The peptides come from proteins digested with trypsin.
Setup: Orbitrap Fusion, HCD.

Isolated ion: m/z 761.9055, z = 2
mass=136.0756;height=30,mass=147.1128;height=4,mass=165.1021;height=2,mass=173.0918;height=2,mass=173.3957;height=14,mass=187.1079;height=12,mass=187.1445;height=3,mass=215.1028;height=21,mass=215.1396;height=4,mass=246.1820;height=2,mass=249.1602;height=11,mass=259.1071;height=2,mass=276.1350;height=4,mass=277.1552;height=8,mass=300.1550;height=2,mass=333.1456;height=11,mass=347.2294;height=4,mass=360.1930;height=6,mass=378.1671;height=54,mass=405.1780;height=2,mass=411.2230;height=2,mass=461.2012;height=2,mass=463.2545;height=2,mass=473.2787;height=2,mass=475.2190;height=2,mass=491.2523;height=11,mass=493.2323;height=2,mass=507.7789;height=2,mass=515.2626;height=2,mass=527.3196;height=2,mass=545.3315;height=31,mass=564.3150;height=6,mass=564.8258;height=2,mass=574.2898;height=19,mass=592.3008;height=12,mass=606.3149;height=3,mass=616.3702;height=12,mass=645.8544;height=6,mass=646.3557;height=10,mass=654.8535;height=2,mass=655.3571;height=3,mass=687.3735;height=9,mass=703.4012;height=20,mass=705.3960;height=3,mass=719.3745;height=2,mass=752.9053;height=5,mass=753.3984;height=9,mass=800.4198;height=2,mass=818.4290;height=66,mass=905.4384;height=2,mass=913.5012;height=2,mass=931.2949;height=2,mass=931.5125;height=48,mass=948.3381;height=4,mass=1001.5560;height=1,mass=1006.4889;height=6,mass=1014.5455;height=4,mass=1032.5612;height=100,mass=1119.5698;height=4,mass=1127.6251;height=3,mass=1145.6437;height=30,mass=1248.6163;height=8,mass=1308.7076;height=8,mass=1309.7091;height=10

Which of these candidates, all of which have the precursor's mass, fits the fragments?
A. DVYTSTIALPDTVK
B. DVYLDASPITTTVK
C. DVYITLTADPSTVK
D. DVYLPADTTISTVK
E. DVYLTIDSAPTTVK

Option E. Matched b and y ion counts: 8 for A, 10 for B, 13 for C, 10 for D and 16 for E.

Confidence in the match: near certain, 99%
Marked peaks: 136.0756 = immonium Y, 147.1128 = y1, 187.1079 = a2, 187.1445 = internal-LT-CO, 215.1028 = b2, 215.1396 = internal-LT, 246.1820 = y2, 249.1602 = internal-YL-CO, 277.1552 = internal-YL, 300.1550 = internal-PTT, 347.2294 = y3, 378.1671 = b3, 463.2545 = a4, 491.2523 = b4, 507.7789 = y10-H2O 2+, 527.3196 = y5-H2O, 545.3315 = y5, 564.3150 = y11-H2O 2+, 574.2898 = b5-H2O, 592.3008 = b5, 616.3702 = y6, 645.8544 = y12-H2O 2+, 654.8535 = y12 2+, 655.3571 = y12 2+ 13C, 687.3735 = b6-H2O, 703.4012 = y7, 752.9053 = prec-H2O 2+, 753.3984 = prec-NH3 2+, 800.4198 = y8-H2O, 818.4290 = y8, 913.5012 = y9-H2O, 931.5125 = y9, 1014.5455 = y10-H2O, 1032.5612 = y10, 1127.6251 = y11-H2O, 1145.6437 = y11, 1308.7076 = y12, 1309.7091 = y12 13C